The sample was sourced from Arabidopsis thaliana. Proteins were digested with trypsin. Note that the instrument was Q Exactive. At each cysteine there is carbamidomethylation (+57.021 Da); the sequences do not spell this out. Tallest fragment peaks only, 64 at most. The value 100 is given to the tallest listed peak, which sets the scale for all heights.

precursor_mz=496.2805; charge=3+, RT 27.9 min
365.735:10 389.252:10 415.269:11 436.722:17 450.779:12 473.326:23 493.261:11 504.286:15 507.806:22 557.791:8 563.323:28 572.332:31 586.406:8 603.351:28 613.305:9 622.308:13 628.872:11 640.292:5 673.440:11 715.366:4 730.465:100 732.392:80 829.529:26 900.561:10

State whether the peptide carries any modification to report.
None to report.

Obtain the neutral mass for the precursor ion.
That works out to 1485.820 Da: (m/z − 1.00728) × 3.

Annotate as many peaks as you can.
473.326 → y_4
586.406 → y_5 +I
673.440 → y_6 +S
730.465 → y_7 +G
365.735 → y_7²⁺
829.529 → y_8 +V
415.269 → y_8²⁺
900.561 → y_9 +A
450.779 → y_9²⁺
507.806 → y_10²⁺ +N
572.332 → y_11²⁺ +E
628.872 → y_12²⁺ +L
563.323 → y_11-H2O²⁺
640.292 → b_6-H2O

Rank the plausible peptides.
* ETLENAVGSIGIRK (near certain)

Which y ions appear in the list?
y4, y5, y6, y7, y8, y9, y10, y11 and y12.

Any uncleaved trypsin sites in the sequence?
The peptide has 1, after R13.

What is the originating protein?
5-amino-6-(5-phospho-D-ribitylamino)uracil phosphatase, chloroplastic (PYRP2, Q9LDD5), residues 240 to 253 (not unique: other genes encoding it, 3).